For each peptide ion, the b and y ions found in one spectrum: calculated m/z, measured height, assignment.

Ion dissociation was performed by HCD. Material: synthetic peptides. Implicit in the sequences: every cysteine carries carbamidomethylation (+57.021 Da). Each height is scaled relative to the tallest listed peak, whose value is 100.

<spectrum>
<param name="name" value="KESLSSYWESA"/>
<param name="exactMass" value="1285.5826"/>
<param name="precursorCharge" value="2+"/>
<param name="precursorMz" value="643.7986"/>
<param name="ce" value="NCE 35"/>
<peak_mz>177.087 258.145 306.130 345.177 458.261 491.237 492.209 545.293 555.759 632.325 795.388 981.468 1110.510</peak_mz>
<relInt>100 9 5 5 8 3 2 7 2 10 42 23 13</relInt>
<assignment>"y_2" "b_2" "y_3" "b_3" "b_4" "b_8++" "y_4" "b_5" "b_9++" "b_6" "b_7" "b_8" "b_9"</assignment>
</spectrum>

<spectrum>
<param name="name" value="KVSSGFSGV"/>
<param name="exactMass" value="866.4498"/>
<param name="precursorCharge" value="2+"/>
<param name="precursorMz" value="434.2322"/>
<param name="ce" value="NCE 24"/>
<peak_mz>118.086 175.108 228.171 262.140 303.666 315.203 347.182 375.693 402.235 409.208 459.256 553.262 606.325 640.294 693.357 750.378</peak_mz>
<relInt>57 91 8 40 1 9 5 5 7 3 11 5 58 10 77 100</relInt>
<assignment>"y_1" "y_2" "b_2" "y_3" "b_6++" "b_3" "b_7++" "b_8++" "b_4" "y_4" "b_5" "y_6" "b_6" "y_7" "b_7" "b_8"</assignment>
</spectrum>

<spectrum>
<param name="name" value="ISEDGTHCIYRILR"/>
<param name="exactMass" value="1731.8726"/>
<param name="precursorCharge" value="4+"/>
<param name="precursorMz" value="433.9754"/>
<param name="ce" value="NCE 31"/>
<peak_mz>175.119 201.123 201.147 288.203 360.729 377.547 401.287 411.229 417.271 430.236 468.579 497.287 511.593 520.261 540.603 565.816 616.340 644.851 702.364 766.886</peak_mz>
<relInt>20 50 2 4 3 10 3 3 5 20 20 27 7 2 24 41 11 61 100 7</relInt>
<assignment>"y_1" "b_2" "y_3++" "y_2" "y_5++" "y_8+++" "y_3" "y_9+++" "y_6++" "y_10+++" "y_11+++" "y_7++" "y_12+++" "b_13+++" "y_13+++" "y_8++" "y_9++" "y_10++" "y_11++" "y_12++"</assignment>
</spectrum>

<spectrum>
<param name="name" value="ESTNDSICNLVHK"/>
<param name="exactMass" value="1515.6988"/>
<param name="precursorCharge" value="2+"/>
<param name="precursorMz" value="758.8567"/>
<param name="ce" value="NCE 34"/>
<peak_mz>147.113 217.082 284.172 318.130 383.240 496.324 543.274 610.367 694.335 770.398 883.482 970.514 1085.541 1199.584</peak_mz>
<relInt>26 14 100 19 29 8 3 16 4 59 20 39 24 12</relInt>
<assignment>"y_1" "b_2" "y_2" "b_3" "y_3" "y_4" "y_9++" "y_5" "y_12++" "y_6" "y_7" "y_8" "y_9" "y_10"</assignment>
</spectrum>

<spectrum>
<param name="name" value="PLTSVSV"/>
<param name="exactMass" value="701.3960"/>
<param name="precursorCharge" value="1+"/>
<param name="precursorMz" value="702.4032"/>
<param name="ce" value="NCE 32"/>
<peak_mz>205.118 211.144 304.187 312.192 399.224 492.266 498.292 585.324</peak_mz>
<relInt>18 87 9 100 78 8 24 17</relInt>
<assignment>"y_2" "b_2" "y_3" "b_3" "b_4" "y_5" "b_5" "b_6"</assignment>
</spectrum>

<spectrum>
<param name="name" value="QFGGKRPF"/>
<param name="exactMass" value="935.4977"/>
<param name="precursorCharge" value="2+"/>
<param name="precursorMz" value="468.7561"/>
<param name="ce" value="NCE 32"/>
<peak_mz>166.086 263.139 276.134 302.682 331.193 386.217 404.727 419.240 547.335 604.357 661.378 808.446</peak_mz>
<relInt>3 17 1 5 31 11 13 16 9 13 100 16</relInt>
<assignment>"y_1" "y_2" "b_2" "y_5++" "y_6++" "b_7++" "y_7++" "y_3" "y_4" "y_5" "y_6" "y_7"</assignment>
</spectrum>

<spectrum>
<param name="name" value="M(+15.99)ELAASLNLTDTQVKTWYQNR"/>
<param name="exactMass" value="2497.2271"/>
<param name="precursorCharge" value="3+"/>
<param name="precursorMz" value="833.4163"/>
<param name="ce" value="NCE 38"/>
<peak_mz>175.119 277.085 289.162 390.169 417.220 461.206 580.284 619.276 662.344 766.363 867.411 995.506 1094.574 1222.633 1323.680 1438.707 1539.755 1652.839</peak_mz>
<relInt>35 100 10 93 19 17 40 6 8 44 78 69 36 24 38 25 34 7</relInt>
<assignment>"y_1" "b_2" "y_2" "b_3" "y_3" "b_4" "y_4" "b_6" "y_10++" "y_5" "y_6" "y_7" "y_8" "y_9" "y_10" "y_11" "y_12" "y_13"</assignment>
</spectrum>

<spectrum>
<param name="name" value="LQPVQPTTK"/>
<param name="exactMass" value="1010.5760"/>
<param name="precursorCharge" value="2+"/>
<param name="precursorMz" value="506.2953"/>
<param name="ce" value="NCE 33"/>
<peak_mz>147.113 242.150 248.160 349.208 385.724 446.261 574.320 673.388 770.441</peak_mz>
<relInt>11 29 6 3 24 63 10 9 100</relInt>
<assignment>"y_1" "b_2" "y_2" "y_3" "y_7++" "y_4" "y_5" "y_6" "y_7"</assignment>
</spectrum>

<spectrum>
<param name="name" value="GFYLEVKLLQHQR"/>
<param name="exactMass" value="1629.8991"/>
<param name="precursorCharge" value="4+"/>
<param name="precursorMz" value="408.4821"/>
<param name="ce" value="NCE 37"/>
<peak_mz>175.119 205.097 220.622 303.178 341.193 397.735 440.236 461.783 511.317 568.295 575.838 632.380 681.379 794.463 922.558 1021.627</peak_mz>
<relInt>52 13 5 28 3 10 52 33 15 60 12 7 100 98 37 10</relInt>
<assignment>"y_1" "b_2" "y_3++" "y_2" "y_5++" "y_6++" "y_3" "y_7++" "y_8++" "y_4" "y_9++" "y_10++" "y_5" "y_6" "y_7" "y_8"</assignment>
</spectrum>

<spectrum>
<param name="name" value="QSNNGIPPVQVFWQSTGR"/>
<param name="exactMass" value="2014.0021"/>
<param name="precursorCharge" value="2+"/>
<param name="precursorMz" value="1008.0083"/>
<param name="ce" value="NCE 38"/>
<peak_mz>175.119 216.098 232.140 330.141 333.188 420.220 501.205 548.279 614.289 652.841 701.367 734.358 881.426 980.495 1108.553 1207.622 1304.675 1401.727 1571.833</peak_mz>
<relInt>4 5 2 2 3 9 4 6 2 2 27 9 15 9 10 5 11 100 2</relInt>
<assignment>"y_1" "b_2" "y_2" "b_3" "y_3" "y_4" "b_5" "y_5" "b_6" "y_11++" "y_12++" "y_6" "y_7" "y_8" "y_9" "y_10" "y_11" "y_12" "y_14"</assignment>
</spectrum>

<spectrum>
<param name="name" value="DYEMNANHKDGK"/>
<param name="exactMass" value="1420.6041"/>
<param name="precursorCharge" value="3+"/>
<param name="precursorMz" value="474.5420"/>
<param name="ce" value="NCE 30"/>
<peak_mz>147.113 204.134 279.098 319.161 349.683 385.201 408.140 442.223 447.256 507.743 572.264 584.315 653.796 698.358 769.395 883.438</peak_mz>
<relInt>12 57 32 17 3 7 6 38 12 77 100 14 6 18 18 24</relInt>
<assignment>"y_1" "y_2" "b_2" "y_3" "y_6++" "y_7++" "b_3" "y_8++" "y_4" "y_9++" "y_10++" "y_5" "y_11++" "y_6" "y_7" "y_8"</assignment>
</spectrum>

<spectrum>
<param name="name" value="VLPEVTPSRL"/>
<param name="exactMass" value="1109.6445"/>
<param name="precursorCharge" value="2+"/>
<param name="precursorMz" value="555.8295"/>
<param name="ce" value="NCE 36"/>
<peak_mz>213.160 375.235 449.753 472.288 506.295 573.336 672.404 801.446 898.499</peak_mz>
<relInt>8 2 38 49 1 58 100 64 72</relInt>
<assignment>"b_2" "y_3" "y_8++" "y_4" "y_9++" "y_5" "y_6" "y_7" "y_8"</assignment>
</spectrum>

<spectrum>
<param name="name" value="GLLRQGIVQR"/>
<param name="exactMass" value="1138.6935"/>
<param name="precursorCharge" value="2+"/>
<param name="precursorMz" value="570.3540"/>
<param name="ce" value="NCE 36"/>
<peak_mz>171.113 175.119 284.197 303.178 369.735 402.246 428.759 440.298 485.301 515.330 541.843 568.357 572.352 625.378 700.410 738.462 837.531 965.589</peak_mz>
<relInt>21 100 9 15 1 19 6 26 9 8 4 8 61 18 74 54 51 33</relInt>
<assignment>"b_2" "y_1" "b_3" "y_2" "b_7++" "y_3" "y_7++" "b_4" "y_8++" "y_4" "y_9++" "b_5" "y_5" "b_6" "y_6" "b_7" "b_8" "b_9"</assignment>
</spectrum>

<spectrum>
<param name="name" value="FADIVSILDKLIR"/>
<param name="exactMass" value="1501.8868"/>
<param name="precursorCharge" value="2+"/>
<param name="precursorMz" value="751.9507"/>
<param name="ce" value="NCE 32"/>
<peak_mz>175.119 219.113 288.203 334.140 401.287 447.224 479.308 528.842 529.382 546.292 585.384 633.324 642.898 644.409 678.417 746.408 757.493 870.577 957.609 1056.678 1169.762 1284.789 1355.826</peak_mz>
<relInt>7 11 3 74 4 21 6 9 21 6 9 3 15 15 8 1 32 19 100 65 6 12 1</relInt>
<assignment>"y_1" "b_2" "y_2" "b_3" "y_3" "b_4" "y_8++" "y_9++" "y_4" "b_5" "y_10++" "b_6" "y_11++" "y_5" "y_12++" "b_7" "y_6" "y_7" "y_8" "y_9" "y_10" "y_11" "y_12"</assignment>
</spectrum>